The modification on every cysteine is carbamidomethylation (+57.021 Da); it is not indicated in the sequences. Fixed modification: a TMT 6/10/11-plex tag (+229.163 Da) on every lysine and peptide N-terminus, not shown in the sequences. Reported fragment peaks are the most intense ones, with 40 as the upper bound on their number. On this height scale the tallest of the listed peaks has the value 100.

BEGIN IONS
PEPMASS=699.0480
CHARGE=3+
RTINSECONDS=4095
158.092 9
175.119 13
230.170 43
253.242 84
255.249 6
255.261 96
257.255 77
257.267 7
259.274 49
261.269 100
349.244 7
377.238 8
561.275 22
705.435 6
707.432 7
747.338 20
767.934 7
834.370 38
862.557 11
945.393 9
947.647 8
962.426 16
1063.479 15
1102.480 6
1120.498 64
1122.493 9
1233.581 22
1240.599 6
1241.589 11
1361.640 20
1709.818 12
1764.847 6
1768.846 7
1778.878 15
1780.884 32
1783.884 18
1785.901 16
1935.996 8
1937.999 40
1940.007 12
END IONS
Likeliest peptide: FKQIGTQSGESNQGR
Match probability: 99%
Also possible: n/a
Modified residues: only the fixed ones
Formula: C83[13C]8H149N25[15N]2O29
Theoretical neutral mass: 2094.1224 Da
Mass error: -0.1 ppm
From protein: LIM zinc-binding domain-containing protein (MGAL_10B005440, A0A8B6GV25)
Protein positions: 191-205
Precursor neutral mass: 2094.122 Da
Order not shown by the fragments: G9-E10, S11-G14
Annotated peaks: y1-17 (158.092); y1 (175.119); whole tag (230.170); a1 (349.244); b1 (377.238); y5 (561.275); y7 (747.338); b10^2+ (767.934); y8 (834.370); b3 (862.557); y9-17 (945.393); y9 (962.426); y10 (1063.479); y11-18 (1102.480); y11 (1120.498); y12 (1233.581); y13 (1361.640)

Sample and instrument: Material from Mytilus galloprovincialis was analysed. Proteins were cut into peptides with trypsin. Note that the instrument was LTQ Orbitrap Elite.